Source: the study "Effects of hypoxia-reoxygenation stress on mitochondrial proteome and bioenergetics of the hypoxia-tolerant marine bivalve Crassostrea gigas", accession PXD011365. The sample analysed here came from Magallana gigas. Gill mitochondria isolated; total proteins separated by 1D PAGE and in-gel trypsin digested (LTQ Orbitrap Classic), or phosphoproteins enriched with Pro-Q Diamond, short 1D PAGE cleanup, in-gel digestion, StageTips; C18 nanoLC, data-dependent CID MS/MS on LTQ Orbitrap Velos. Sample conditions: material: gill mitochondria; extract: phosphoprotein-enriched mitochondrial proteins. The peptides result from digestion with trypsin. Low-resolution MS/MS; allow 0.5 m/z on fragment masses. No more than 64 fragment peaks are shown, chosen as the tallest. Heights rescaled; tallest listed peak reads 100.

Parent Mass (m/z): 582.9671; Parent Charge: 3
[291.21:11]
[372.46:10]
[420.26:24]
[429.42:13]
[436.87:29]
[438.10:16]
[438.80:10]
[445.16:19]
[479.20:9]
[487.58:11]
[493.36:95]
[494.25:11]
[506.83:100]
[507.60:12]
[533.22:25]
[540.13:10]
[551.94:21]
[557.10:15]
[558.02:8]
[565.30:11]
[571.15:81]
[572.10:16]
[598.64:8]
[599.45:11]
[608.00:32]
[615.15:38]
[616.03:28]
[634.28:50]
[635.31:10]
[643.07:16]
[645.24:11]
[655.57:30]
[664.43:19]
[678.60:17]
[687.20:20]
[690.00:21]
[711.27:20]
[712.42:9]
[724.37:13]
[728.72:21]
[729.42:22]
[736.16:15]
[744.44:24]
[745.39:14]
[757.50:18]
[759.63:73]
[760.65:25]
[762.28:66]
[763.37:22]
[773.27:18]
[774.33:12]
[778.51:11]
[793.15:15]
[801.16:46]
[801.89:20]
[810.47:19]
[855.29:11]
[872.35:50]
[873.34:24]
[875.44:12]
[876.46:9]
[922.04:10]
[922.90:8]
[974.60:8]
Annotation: y3 +GSK at 291.21; y4 +E at 420.26; y5 +L at 533.22; y6 +T at 634.28; y7 +Q at 762.28; y8 +I at 875.44; y9 +V at 974.60; y10 2+ +Q at 551.94; y15 2+ at 801.89; b5 at 445.16; b7 +SL at 645.24; b8 +Q at 773.27; b9 +V at 872.35; b9 2+ at 436.87; b10 2+ +I at 493.36; b12 2+ +QT at 608.00; b13 2+ +L at 664.43; b14 2+ +E at 728.72; b15 2+ +G at 757.50; b16 2+ +S at 801.16; b12-H2O 2+ at 598.64; y6 isotope at 635.31; y7 isotope at 763.37; b9 isotope at 873.34
Best match: SGNDASLQVIQTLEGSK
Reliability: confident
Lower-ranked matches: none close
Modified residues: none
Theoretical neutral mass: 1745.8796 Da
Observed mass: 1745.879 Da
Residues the ladder does not order: S1-G2, N3-A5, S6-L7